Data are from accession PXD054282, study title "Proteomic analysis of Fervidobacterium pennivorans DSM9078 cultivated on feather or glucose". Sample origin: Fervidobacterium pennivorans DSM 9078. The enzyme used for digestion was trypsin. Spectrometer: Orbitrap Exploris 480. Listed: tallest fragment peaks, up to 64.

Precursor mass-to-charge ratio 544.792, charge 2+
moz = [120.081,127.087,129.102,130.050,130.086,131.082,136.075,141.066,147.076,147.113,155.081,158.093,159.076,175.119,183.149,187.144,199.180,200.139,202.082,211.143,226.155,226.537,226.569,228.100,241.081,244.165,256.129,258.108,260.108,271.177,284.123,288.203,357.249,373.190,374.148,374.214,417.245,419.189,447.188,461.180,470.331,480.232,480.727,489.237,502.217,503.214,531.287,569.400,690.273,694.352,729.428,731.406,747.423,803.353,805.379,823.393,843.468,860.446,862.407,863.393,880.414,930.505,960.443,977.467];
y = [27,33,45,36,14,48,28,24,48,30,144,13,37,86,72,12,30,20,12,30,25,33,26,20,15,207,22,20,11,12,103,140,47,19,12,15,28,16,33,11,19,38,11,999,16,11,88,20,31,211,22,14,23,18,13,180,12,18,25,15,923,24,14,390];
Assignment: GTSNC[+57.0215]VLLPK [0.45]; alternatively GTSNC[+57.0215]VLIPK [0.45]
Neutral mass: 1087.569 Da
What each peak is, taking the likeliest candidate:
ion	m/z
y1+	147.11
y2+	244.17
y3+	357.25
y4+	470.33
y5+	569.40
y6+	729.43
y7+	843.47
y8+	930.51
b2+	159.08
y1-H2O+	129.10
y1-NH3+	130.09
y2-H2O+	226.16
b2-H2O+	141.07
b3-H2O+	228.10
a2+	131.08